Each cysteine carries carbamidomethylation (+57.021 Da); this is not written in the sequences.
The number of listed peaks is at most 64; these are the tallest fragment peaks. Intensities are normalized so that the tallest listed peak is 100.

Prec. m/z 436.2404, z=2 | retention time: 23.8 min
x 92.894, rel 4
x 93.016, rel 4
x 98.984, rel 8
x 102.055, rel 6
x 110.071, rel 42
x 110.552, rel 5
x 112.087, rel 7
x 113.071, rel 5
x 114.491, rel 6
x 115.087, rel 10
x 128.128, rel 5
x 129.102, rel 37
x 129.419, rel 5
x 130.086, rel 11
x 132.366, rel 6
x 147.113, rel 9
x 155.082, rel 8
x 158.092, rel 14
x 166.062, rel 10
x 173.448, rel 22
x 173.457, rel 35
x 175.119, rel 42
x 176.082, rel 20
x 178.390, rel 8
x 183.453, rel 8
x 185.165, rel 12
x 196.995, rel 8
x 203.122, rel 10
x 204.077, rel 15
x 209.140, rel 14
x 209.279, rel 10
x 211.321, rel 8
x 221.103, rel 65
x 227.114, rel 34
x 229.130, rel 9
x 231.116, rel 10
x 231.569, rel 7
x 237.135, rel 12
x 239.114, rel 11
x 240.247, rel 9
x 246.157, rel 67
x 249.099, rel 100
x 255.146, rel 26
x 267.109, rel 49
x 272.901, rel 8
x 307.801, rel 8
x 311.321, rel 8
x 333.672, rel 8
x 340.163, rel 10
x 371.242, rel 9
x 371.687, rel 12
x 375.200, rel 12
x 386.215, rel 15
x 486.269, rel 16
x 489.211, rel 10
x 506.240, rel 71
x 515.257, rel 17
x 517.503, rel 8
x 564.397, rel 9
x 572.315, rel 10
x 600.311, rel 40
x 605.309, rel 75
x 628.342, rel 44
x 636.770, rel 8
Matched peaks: 102.06 = E immonium | 112.09 = R-NH3 immonium | 158.09 = y1-NH3 | 175.12 = y1 | 227.11 = b2-NH3 | 255.15 = y2-NH3 | 386.22 = y3 | 486.27 = b4 | 515.26 = y4 | 572.32 = a5 | 600.31 = b5 | 628.34 = y5
Interpretation: SRLENPR (prob. 0.99)
Mods: none
Molecular formula: C35H62N14O12
Theoretical neutral mass: 870.4672 Da
Error: -1.1 ppm
Matched intensity: 22%
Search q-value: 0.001
Measured neutral mass: 870.466 Da
Stretches of unproven order: S1-R2

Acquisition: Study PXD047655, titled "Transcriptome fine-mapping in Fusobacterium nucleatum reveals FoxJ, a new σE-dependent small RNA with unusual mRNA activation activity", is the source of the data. organism=Fusobacterium nucleatum subsp. nucleatum ATCC 23726. Recorded for this sample: strain: ATCC 23726; material: cells; genome: NZ_CP028109.1. Protease for the digest: trypsin. Spectra were recorded on Orbitrap Fusion using HCD fragmentation.